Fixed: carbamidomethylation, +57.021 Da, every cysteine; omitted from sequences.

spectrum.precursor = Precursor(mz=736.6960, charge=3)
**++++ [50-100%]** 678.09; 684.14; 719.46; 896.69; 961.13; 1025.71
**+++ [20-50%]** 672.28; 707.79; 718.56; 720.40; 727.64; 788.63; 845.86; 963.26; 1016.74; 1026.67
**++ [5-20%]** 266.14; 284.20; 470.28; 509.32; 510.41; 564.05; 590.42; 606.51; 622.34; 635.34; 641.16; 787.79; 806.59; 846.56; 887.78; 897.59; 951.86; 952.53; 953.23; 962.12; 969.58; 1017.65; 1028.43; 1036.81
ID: SAEETDNGVK(+8.01)VTYEAK(+8.01)GEEK(+8.01) [99%]
Chemical formula: C73[13C]18H146N18[15N]6O38
Calculated mass: 2207.0656 Da
Mass error: +0.3 ppm
Share of listed intensity explained: 52%
Neutral mass: 2207.066 Da
Order taken from the database: N7-T12, E14-A15, G17-E18, E19-K20
Explained peaks: 266.14 y2-H2O+, 284.20 y2+, 470.28 y4+, 606.51 y5+, 641.16 y17+++, 684.14 y18+++, 707.79 y19+++, 788.63 y14++, 806.59 y7+, 845.86 y15++, 896.69 y16++, 961.13 y17++, 963.26 b18++, 969.58 y8+, 1025.71 y18++

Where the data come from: The sample analysed here came from Staphylococcus aureus subsp. aureus str. Newman. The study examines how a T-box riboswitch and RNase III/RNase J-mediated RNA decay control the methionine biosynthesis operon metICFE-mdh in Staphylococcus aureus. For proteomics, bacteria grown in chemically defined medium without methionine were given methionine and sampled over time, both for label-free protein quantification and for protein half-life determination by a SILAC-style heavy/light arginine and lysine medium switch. Sample conditions: strain: Newman; material: cells; medium: chemically defined medium without methionine; treatment: methionine addition after methionine deprivation; dose: 10 mM methionine. Cleavage enzyme: trypsin. Fragments were measured at unit resolution, so match them within 0.5 m/z.